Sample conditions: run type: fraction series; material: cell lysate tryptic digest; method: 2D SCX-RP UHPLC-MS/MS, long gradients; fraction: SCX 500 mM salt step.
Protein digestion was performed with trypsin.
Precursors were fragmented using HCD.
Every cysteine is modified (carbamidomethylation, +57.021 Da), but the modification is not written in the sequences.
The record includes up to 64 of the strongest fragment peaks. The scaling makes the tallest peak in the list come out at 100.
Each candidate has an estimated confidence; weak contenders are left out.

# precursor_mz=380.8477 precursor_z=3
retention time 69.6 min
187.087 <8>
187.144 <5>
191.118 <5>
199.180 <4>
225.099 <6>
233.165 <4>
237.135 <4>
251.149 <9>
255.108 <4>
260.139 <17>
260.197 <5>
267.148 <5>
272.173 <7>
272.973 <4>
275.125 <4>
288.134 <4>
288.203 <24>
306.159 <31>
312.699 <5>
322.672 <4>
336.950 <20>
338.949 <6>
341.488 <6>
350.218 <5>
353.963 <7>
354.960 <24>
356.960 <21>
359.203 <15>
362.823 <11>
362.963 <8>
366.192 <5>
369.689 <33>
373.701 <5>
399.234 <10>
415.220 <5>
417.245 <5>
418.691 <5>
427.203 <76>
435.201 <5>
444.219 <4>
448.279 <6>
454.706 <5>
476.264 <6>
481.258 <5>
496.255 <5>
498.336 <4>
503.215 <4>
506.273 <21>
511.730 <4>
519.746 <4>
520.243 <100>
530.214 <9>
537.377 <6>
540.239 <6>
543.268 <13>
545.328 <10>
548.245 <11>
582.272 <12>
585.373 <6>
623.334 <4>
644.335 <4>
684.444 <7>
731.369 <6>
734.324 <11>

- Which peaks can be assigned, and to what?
  a_2: 260.139
b_2: 288.134
y_2: 306.159
y_5++: 369.689
y_6-NH3++: 418.691
y_6++: 427.203
y_3: 435.201
y_7-NH3++: 511.730
y_7++: 520.243
internal DRFQ[+0.9840]: 548.245
y_4: 582.272

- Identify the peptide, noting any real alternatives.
  TWDRFQ[+0.9840]MR
Conf.: very high

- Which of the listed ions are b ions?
  b2.

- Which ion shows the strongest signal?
  Peak at m/z 520.243, assigned y_7++: the last 7 residues (WDRFQMR), charge 2+.

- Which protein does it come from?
  Small ribosomal subunit protein uS10 (RPS20, P60866), residues 76 to 83.